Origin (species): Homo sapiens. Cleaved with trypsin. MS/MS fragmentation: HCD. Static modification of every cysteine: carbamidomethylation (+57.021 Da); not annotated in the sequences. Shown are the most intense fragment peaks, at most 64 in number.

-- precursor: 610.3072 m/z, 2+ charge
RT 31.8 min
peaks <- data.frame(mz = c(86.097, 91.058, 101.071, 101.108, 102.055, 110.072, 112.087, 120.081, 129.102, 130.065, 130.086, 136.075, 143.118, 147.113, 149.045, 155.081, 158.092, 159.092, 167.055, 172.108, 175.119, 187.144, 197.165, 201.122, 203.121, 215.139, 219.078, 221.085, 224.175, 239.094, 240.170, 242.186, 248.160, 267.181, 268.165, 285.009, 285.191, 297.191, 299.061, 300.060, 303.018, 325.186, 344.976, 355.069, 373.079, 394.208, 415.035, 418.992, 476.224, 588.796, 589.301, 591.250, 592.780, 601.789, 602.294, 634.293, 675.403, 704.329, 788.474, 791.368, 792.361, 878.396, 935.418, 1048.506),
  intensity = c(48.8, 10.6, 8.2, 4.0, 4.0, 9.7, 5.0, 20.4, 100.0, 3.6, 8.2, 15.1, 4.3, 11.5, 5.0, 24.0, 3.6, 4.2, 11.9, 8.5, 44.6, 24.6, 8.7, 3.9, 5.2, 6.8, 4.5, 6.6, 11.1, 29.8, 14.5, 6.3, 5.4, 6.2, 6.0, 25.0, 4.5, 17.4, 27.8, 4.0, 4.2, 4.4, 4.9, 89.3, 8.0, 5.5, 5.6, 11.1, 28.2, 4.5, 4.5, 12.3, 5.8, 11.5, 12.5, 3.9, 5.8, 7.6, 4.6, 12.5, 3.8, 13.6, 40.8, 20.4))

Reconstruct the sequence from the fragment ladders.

Neutral precursor mass: 1218.600 Da, from m/z 610.3072 at charge 2+.

y ions in order from the C-terminus, measured from water plus a proton (19.018):
y1 175.119: +156.101 = R
y3 476.224: +301.105 = a gap (could be D + W, in either order)
y4 591.250: +115.026 = D
y5 704.329: +113.079 = L/I
y6 791.368: +87.039 = S
y7 878.396: +87.028 = S
y8 935.418: +57.022 = G
y9 1048.506: +113.088 = L/I
From: last y ion; to: whole peptide (MH+); difference: 171.10 = K with the terminal +43.01

We read the b series from the N-terminus, starting from a proton (1.007):
b1 172.108: +171.101 = K with the terminal +43.01
b2 285.191: +113.083 = L/I

Combined: [+43.0058]-KLGSSLD(301.105 Da)R. These steps give only the mass of each gap. L = Leu or Ile.

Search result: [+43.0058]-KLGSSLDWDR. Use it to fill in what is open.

301.105: WD, 301.106 by calculation
The whole peptide comes to 1218.599 Da, against 1218.600 measured.

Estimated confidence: confident
Identified fragments: 86.097 Imm-L/I; 101.108 Imm-K; 112.087 Imm-R-NH3; 158.092 y1-NH3; 159.092 Imm-W; 172.108 b1; 175.119 y1; 267.181 b2-H2O; 268.165 b2-NH3; 285.191 b2; 325.186 b3-NH3; 476.224 y3; 591.250 y4; 601.789 prec-NH3²⁺; 602.294 prec-NH3²⁺+i; 704.329 y5; 791.368 y6; 878.396 y7; 935.418 y8; 1048.506 y9